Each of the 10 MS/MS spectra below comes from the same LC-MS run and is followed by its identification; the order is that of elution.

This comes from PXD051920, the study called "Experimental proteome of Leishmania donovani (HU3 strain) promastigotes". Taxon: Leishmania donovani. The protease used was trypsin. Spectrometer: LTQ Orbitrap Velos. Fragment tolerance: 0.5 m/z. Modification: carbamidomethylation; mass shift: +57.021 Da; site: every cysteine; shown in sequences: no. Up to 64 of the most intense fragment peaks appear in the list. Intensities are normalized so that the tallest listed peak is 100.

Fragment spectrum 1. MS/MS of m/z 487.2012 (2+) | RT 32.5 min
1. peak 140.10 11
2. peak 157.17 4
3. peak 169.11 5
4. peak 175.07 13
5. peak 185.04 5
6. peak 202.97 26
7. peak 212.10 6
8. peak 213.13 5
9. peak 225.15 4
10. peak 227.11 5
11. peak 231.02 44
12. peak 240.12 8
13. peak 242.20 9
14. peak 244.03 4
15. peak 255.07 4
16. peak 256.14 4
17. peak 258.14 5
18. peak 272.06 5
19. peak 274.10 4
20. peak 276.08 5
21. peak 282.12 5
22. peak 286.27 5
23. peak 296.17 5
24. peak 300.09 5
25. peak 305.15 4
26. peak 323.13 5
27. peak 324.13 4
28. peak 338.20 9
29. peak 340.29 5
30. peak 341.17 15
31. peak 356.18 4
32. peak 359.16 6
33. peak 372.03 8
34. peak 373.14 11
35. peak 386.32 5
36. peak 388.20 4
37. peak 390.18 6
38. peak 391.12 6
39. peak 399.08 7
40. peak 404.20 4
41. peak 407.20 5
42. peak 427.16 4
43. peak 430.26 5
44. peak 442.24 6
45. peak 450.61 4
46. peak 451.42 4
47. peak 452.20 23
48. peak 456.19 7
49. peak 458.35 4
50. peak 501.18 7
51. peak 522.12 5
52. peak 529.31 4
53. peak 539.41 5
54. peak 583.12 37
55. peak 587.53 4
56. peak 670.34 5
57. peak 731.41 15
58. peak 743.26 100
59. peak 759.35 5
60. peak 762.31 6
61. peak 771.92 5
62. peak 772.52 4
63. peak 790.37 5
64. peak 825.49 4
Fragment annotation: 175.07 is y1, 338.20 is y2, 452.20 is y3, 583.12 is y4, 743.26 is y5, 372.03 is y5++, 231.02 is b2, 391.12 is b3, 522.12 is b4, 373.14 is b3-H2O, 202.97 is a2
Proposed peptide: TECMNYR, high, 99%
Mods: only the fixed ones; Error: +8.7 ppm; Bonds covered: 5 of 6

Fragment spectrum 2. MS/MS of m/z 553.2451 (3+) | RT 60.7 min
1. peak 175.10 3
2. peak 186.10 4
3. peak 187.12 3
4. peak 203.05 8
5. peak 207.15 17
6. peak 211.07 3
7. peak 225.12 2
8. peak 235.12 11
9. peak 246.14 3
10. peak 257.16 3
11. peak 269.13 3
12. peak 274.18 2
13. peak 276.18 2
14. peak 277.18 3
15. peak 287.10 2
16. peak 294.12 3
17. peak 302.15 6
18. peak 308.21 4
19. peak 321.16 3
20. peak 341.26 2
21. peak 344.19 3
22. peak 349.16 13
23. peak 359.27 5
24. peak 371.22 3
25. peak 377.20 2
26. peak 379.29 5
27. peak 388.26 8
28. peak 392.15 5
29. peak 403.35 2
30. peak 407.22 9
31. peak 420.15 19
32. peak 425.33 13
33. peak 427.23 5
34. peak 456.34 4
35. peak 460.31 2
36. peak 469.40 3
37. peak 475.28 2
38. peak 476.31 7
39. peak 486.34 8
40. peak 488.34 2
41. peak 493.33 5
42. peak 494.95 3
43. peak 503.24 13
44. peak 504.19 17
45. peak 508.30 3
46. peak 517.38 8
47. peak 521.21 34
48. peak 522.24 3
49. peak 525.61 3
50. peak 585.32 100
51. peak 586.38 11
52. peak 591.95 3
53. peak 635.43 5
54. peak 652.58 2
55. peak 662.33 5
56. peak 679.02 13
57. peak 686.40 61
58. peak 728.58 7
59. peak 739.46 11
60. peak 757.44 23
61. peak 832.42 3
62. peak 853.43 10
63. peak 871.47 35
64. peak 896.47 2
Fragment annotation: 591.95 is y9++, 635.43 is y10++, 679.02 is y11++, 728.58 is y12++, 203.05 is b2, 302.15 is b3, 476.31 is b5, 388.26 is b8++, 425.33 is y3-H2O
Proposed peptide: SDVSSANNYNYMHR, fairly high, 90%
Mods: none; Error: +11.1 ppm; Bonds covered: 5 of 13

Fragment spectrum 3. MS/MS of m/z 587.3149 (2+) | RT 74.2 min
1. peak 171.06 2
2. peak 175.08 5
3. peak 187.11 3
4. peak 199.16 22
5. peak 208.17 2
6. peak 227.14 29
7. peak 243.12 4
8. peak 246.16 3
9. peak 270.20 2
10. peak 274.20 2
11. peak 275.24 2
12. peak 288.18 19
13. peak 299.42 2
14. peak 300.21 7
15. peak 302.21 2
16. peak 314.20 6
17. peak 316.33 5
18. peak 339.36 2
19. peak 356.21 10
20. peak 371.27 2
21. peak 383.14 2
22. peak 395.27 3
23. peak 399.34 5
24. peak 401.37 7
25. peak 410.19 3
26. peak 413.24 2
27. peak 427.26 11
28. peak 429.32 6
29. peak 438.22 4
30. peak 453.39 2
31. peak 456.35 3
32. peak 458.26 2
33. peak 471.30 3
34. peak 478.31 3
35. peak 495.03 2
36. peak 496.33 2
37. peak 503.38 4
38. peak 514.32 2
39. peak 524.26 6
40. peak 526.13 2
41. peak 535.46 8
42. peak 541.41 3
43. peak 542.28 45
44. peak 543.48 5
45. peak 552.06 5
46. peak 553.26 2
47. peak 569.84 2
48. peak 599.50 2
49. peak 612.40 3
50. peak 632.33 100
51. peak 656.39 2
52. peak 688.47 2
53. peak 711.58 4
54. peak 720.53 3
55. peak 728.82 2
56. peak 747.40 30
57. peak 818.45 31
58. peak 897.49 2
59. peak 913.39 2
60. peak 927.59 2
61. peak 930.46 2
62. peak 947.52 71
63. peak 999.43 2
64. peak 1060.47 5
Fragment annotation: 275.24 is y3, 438.22 is y4, 535.46 is y5, 632.33 is y6, 747.40 is y7, 818.45 is y8, 947.52 is y9, 1060.47 is y10, 227.14 is b2, 356.21 is b3, 427.26 is b4, 542.28 is b5, 930.46 is y9-NH3, 524.26 is b5-H2O, 199.16 is a2, 399.34 is a4, 514.32 is a5
Proposed peptide: ILEADPPYGAK, high, 99%
Mods: none; Error: +6.4 ppm; Bonds covered: 8 of 10

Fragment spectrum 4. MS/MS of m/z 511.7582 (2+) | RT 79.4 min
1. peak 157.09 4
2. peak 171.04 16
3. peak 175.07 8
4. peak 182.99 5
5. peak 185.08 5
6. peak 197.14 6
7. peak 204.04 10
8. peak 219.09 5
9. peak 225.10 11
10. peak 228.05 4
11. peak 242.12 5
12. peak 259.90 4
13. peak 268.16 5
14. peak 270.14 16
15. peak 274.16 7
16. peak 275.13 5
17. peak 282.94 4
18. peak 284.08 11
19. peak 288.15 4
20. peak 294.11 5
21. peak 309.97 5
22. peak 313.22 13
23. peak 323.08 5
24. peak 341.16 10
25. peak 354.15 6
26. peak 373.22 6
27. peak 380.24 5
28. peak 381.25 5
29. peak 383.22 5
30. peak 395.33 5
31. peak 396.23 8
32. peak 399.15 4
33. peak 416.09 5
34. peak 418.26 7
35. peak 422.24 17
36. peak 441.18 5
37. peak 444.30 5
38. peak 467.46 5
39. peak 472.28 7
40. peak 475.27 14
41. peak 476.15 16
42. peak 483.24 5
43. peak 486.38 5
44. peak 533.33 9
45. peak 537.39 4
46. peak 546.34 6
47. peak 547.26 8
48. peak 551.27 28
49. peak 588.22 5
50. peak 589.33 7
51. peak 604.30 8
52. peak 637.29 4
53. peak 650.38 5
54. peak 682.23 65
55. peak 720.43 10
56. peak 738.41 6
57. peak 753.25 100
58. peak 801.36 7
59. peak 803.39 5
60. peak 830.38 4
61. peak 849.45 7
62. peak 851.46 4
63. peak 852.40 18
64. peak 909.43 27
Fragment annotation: 204.04 is y2, 422.24 is y4, 551.27 is y5, 682.23 is y6, 753.25 is y7, 852.40 is y8, 909.43 is y9, 171.04 is b2, 270.14 is b3, 341.16 is b4, 472.28 is b5, 323.08 is b4-H2O, 801.36 is b8-H2O, 242.12 is a3, 313.22 is a4
Proposed peptide: LGVAMESMGK, high, 99%
Mods: none; Error: +8.0 ppm; Bonds covered: 7 of 9

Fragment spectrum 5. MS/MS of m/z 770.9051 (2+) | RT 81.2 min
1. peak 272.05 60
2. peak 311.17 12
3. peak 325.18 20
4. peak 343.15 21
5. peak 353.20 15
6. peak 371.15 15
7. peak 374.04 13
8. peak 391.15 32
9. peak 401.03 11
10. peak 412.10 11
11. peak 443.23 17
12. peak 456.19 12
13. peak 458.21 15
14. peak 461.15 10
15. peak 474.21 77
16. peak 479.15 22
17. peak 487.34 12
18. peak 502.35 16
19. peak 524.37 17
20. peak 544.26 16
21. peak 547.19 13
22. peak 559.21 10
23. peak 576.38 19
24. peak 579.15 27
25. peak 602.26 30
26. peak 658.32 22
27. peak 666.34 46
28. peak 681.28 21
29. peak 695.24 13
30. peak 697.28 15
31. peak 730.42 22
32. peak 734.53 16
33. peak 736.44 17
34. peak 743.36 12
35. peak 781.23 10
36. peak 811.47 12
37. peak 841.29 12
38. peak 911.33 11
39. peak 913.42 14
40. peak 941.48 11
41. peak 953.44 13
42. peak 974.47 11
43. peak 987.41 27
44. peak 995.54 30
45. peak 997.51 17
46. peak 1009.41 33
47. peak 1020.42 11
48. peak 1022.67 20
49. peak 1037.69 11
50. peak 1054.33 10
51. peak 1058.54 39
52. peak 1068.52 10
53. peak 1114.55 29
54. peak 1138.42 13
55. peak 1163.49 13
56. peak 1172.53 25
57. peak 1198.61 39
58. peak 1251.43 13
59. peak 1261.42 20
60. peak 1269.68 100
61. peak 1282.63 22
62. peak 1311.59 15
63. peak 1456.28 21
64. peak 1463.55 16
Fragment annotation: 272.05 is y2, 343.15 is y3, 474.21 is y4, 602.26 is y5, 730.42 is y6, 987.41 is y8, 1058.54 is y9, 1172.53 is y10, 811.47 is b8, 1198.61 is b11, 1269.68 is b12, 325.18 is y3-H2O, 456.19 is y4-H2O, 666.34 is b7-NH3
Proposed peptide: IAALNAEQQQMAPR, high, 99%
Mods: none; Error: +8.4 ppm; Bonds covered: 8 of 13

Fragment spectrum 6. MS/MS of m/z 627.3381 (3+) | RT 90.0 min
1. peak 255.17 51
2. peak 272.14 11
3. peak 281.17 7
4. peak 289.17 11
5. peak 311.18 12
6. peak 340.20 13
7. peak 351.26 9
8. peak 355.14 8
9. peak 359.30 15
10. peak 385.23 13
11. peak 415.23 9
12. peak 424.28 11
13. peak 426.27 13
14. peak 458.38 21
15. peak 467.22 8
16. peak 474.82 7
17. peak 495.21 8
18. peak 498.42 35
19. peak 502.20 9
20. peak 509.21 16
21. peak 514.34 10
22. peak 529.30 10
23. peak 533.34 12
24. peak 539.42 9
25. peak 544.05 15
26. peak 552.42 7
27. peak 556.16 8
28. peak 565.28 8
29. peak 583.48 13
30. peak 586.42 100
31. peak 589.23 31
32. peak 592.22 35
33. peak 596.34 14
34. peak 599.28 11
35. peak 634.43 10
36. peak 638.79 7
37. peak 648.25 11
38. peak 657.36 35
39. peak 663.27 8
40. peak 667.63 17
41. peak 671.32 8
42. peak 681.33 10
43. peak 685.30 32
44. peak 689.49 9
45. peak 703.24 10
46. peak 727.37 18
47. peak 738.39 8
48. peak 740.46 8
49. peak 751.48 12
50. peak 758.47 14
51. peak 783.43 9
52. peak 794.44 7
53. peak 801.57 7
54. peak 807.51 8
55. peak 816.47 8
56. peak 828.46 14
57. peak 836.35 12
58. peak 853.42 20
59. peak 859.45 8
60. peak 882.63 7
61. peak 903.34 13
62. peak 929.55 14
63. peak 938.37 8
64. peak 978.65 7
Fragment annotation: 359.30 is y3, 458.38 is y4, 529.30 is y5, 586.42 is y6, 657.36 is y7, 758.47 is y8, 859.45 is y9, 514.34 is y11++, 685.30 is b7, 740.46 is y8-H2O, 509.21 is b5-H2O, 836.35 is b9-NH3, 638.79 is b14-H2O++, 853.42 is b9 or b19++
Proposed peptide: TAPQESAPAPATTAGAVALR, fairly high, 90%
Mods: none; Error: +6.7 ppm; Bonds covered: 9 of 19

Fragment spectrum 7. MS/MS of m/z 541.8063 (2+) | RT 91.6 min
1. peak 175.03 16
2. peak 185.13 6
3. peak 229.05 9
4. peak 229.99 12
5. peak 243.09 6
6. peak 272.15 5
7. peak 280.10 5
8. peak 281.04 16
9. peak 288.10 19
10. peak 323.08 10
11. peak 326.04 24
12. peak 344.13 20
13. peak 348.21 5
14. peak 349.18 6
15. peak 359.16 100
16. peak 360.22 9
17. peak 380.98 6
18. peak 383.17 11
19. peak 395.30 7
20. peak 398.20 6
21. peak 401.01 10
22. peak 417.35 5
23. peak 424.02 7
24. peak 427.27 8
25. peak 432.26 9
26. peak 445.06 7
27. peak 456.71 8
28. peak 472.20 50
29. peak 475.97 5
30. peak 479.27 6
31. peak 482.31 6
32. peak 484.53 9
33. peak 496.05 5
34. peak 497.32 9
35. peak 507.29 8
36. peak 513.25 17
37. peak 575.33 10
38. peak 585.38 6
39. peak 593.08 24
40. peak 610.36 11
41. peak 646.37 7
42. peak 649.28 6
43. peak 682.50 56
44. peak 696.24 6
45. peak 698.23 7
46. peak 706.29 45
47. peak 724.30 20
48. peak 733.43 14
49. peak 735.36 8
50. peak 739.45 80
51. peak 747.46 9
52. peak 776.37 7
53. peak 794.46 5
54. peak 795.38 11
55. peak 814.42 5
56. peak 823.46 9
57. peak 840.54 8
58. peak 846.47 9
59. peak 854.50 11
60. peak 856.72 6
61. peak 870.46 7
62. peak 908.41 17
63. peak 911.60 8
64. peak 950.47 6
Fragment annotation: 175.03 is y1, 288.10 is y2, 359.16 is y3, 472.20 is y4, 585.38 is y5, 682.50 is y6, 739.45 is y7, 854.50 is y8, 911.60 is y9, 513.25 is y11++, 229.05 is b4, 344.13 is b5, 401.01 is b6, 724.30 is b9, 795.38 is b10, 908.41 is b11, 950.47 is y10-H2O, 326.04 is b5-H2O, 383.17 is b6-H2O, 706.29 is b9-H2O, 360.22 is y3 isotope
Proposed peptide: GGGGDGPIIALR, high, 99%
Mods: none; Error: +9.3 ppm; Bonds covered: 10 of 11

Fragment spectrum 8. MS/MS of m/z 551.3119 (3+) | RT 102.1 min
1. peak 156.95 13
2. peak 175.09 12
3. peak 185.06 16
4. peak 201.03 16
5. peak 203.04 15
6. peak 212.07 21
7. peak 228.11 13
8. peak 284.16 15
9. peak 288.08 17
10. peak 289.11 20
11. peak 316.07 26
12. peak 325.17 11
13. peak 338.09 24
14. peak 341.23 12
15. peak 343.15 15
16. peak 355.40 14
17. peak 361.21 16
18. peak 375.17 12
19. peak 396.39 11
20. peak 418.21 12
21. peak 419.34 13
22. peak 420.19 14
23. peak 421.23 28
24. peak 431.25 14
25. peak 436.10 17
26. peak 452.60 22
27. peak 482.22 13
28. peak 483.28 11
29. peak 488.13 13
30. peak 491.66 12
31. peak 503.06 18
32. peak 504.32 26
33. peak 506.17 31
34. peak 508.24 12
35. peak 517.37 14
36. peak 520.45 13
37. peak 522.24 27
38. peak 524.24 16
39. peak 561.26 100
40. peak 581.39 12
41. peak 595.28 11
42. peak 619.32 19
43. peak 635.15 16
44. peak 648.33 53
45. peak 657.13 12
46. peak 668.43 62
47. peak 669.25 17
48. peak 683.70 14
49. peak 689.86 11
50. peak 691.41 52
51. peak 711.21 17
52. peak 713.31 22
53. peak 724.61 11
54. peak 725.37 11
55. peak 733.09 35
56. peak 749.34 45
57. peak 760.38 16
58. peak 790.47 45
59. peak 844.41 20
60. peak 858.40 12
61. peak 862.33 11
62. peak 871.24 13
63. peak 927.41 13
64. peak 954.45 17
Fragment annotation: 175.09 is y1, 375.17 is y3, 504.32 is y4, 561.26 is y5, 648.33 is y6, 749.34 is y7, 862.33 is y8, 691.41 is b7, 790.47 is b8, 503.06 is b10++
Proposed peptide: RPGLGPIVLTSGEAER, high, 99%
Mods: none; Error: +5.2 ppm; Bonds covered: 8 of 15; Protein: Hypothetical_protein_conserved (CGC20_36870, A0A3S7WU53); Residues: 86-101

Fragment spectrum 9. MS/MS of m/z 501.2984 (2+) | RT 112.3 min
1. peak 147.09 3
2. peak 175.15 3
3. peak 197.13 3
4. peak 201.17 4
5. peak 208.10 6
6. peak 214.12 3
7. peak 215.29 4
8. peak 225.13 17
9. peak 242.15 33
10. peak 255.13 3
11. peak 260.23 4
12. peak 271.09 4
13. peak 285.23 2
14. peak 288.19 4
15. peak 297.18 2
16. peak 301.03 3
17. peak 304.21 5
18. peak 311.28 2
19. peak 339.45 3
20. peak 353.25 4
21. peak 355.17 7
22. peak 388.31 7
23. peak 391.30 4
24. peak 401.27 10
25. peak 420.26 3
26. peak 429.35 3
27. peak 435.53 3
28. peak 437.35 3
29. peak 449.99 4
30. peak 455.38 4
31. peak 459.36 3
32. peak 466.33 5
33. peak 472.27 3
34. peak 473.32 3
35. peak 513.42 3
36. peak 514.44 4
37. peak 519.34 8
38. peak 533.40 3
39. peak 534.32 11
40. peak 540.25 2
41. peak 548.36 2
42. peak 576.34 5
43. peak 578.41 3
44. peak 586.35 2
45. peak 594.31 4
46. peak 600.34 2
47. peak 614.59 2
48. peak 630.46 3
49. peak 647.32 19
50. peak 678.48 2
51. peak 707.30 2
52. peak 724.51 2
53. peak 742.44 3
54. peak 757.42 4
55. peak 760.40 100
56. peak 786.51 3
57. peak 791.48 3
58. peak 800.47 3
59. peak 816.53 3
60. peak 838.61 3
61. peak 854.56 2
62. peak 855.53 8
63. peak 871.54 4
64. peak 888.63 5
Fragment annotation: 147.09 is y1, 260.23 is y2, 391.30 is y3, 519.34 is y4, 647.32 is y5, 760.40 is y6, 242.15 is b2, 355.17 is b3, 742.44 is b6, 855.53 is b7, 225.13 is b2-NH3, 466.33 is b4-NH3, 594.31 is b5-NH3, 214.12 is a2
Proposed peptide: LQLQQMLK, high, 99%
Mods: none; Error: +8.3 ppm; Bonds covered: 6 of 7

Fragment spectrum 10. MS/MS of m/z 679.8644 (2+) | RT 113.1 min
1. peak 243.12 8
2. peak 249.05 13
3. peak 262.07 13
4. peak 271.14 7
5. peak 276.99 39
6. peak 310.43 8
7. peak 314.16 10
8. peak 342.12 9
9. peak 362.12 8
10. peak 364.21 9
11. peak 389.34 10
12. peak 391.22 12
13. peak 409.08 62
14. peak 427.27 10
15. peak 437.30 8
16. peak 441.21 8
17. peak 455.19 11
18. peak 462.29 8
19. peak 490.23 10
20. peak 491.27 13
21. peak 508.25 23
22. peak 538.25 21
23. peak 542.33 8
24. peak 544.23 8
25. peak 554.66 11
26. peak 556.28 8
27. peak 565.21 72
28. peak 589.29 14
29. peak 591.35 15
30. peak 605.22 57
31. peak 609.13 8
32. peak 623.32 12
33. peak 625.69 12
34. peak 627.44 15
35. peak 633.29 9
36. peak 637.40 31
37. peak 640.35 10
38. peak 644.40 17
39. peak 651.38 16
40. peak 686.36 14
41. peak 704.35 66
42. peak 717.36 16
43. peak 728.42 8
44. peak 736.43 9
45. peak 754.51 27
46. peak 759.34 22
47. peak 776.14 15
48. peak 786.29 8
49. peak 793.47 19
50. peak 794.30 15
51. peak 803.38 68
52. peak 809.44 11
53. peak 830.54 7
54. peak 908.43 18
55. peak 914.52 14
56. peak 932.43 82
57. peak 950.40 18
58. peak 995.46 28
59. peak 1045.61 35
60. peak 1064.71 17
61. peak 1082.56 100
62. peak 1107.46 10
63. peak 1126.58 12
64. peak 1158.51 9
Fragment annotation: 362.12 is y3, 491.27 is y4, 605.22 is y5, 704.35 is y6, 803.38 is y7, 932.43 is y8, 1045.61 is y9, 1158.51 is y10, 314.16 is b3, 427.27 is b4, 556.28 is b5, 754.51 is b7, 686.36 is y6-H2O, 538.25 is b5-H2O, 637.40 is b6-H2O, 736.43 is b7-H2O
Proposed peptide: EALLEVVNENTK, high, 99%
Mods: none; Error: +3.9 ppm; Bonds covered: 8 of 11